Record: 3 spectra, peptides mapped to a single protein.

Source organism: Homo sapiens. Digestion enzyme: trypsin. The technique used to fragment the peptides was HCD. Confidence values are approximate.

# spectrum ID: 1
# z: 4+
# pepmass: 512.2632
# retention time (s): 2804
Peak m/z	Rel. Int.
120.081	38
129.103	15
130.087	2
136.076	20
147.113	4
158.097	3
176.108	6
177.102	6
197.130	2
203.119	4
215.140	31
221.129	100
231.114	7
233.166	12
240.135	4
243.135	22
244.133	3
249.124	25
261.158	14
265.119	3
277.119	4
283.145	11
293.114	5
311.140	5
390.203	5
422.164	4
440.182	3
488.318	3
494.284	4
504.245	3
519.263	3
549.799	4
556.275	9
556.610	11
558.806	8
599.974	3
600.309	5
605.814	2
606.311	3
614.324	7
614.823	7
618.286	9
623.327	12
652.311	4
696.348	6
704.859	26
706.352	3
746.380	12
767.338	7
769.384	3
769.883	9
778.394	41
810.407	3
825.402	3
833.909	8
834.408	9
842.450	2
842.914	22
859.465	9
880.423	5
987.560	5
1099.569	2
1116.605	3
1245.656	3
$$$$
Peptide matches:
1. TFLEFYEEKIKNNENK (prob. 0.99)
Fragment matches: {"120.081": "imm. F", "129.103": "y(1)-H2O", "130.087": "y(1)-NH3", "136.076": "imm. Y", "147.113": "y(1)", "215.140": "internal LE-CO", "221.129": "a(2)", "231.114": "b(2)-H2O", "243.135": "internal LE", "244.133": "y(2)-NH3", "249.124": "b(2)", "261.158": "y(2)", "265.119": "internal YE-CO", "277.119": "internal EF", "283.145": "internal FY-CO", "293.114": "internal YE", "311.140": "internal FY", "390.203": "y(3)", "440.182": "internal EFY", "494.284": "y(8)++", "504.245": "y(4)", "519.263": "y(12)+++", "549.799": "y(9)-H2O++", "558.806": "y(9)++", "599.974": "y(14)+++", "600.309": "y(14)+++ isotope", "614.324": "y(10)-H2O++", "614.823": "y(10)-H2O++ isotope", "618.286": "y(5)", "623.327": "y(10)++", "696.348": "y(11)-NH3++", "704.859": "y(11)++", "746.380": "y(6)", "769.384": "y(12)-H2O++", "769.883": "y(12)-NH3++", "778.394": "y(12)++", "833.909": "y(13)-H2O++", "834.408": "y(13)-NH3++", "842.914": "y(13)++", "859.465": "y(7)", "987.560": "y(8)", "1099.569": "y(9)-NH3", "1116.605": "y(9)", "1245.656": "y(10)"}

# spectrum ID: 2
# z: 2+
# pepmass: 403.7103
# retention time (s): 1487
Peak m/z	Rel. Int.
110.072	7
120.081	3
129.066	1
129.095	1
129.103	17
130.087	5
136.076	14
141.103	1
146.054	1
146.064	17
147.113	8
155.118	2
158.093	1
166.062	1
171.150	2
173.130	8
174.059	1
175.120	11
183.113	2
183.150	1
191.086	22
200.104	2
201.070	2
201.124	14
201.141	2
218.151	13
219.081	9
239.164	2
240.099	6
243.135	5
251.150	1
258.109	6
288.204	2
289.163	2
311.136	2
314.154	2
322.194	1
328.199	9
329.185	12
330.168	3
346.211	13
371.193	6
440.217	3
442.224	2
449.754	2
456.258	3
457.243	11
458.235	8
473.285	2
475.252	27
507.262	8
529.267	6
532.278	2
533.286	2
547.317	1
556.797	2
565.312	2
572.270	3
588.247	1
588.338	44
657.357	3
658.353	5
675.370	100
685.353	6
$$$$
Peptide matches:
1. MSLEQAK (prob. 0.99)
Fragment matches: {"129.103": "y(1)-H2O", "130.087": "y(1)-NH3", "147.113": "y(1)", "191.086": "a(2)", "200.104": "internal QA", "201.070": "b(2)-H2O", "201.124": "y(2)-NH3", "218.151": "y(2)", "219.081": "b(2)", "240.099": "internal EQ-H2O", "243.135": "internal LE", "258.109": "internal EQ", "314.154": "b(3)-H2O", "328.199": "y(3)-H2O", "329.185": "y(3)-NH3", "330.168": "internal SLE", "346.211": "y(3)", "371.193": "internal LEQ", "457.243": "y(4)-H2O", "475.252": "y(4)", "588.338": "y(5)", "657.357": "y(6)-H2O", "675.370": "y(6)"}

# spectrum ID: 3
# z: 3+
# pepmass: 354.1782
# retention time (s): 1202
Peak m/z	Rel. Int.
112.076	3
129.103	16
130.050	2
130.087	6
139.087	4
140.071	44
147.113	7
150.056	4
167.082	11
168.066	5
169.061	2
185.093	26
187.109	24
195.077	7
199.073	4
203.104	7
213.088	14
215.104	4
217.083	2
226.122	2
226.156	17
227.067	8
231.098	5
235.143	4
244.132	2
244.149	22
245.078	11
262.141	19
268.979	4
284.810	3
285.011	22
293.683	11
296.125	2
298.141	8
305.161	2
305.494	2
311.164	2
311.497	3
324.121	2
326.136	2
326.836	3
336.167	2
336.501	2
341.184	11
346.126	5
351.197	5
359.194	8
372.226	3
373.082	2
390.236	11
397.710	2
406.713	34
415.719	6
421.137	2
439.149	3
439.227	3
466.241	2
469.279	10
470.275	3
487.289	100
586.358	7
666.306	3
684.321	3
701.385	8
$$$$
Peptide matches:
1. ETEDVPKDK (prob. 0.99)
Fragment matches: {"129.103": "y(1)-H2O", "130.087": "y(1)-NH3", "147.113": "y(1)", "187.109": "y(3)-NH3++", "203.104": "a(2)", "213.088": "b(2)-H2O", "215.104": "internal DV", "217.083": "internal ED-CO", "226.156": "internal PK", "227.067": "internal ED-H2O", "231.098": "b(2)", "235.143": "y(4)-H2O++", "244.132": "y(2)-H2O", "244.149": "y(4)++", "245.078": "internal ED", "262.141": "y(2)", "293.683": "y(5)++", "311.164": "y(8)+++", "311.497": "y(8)+++ isotope", "341.184": "internal PKD", "346.126": "internal TED", "351.197": "y(6)++", "372.226": "y(3)-H2O", "390.236": "y(3)", "406.713": "y(7)-H2O++", "415.719": "y(7)++", "466.241": "y(8)++", "469.279": "y(4)-H2O", "487.289": "y(4)", "586.358": "y(5)", "701.385": "y(6)"}

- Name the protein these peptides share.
  mRNA cap guanine-N(7) methyltransferase (RNMT, O43148).

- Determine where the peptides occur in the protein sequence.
  MSLEQAK (13-19), ETEDVPKDK (108-116), TFLEFYEEKIKNNENK (394-409).

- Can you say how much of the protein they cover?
  Residue count: 32 covered of 476 total (7%).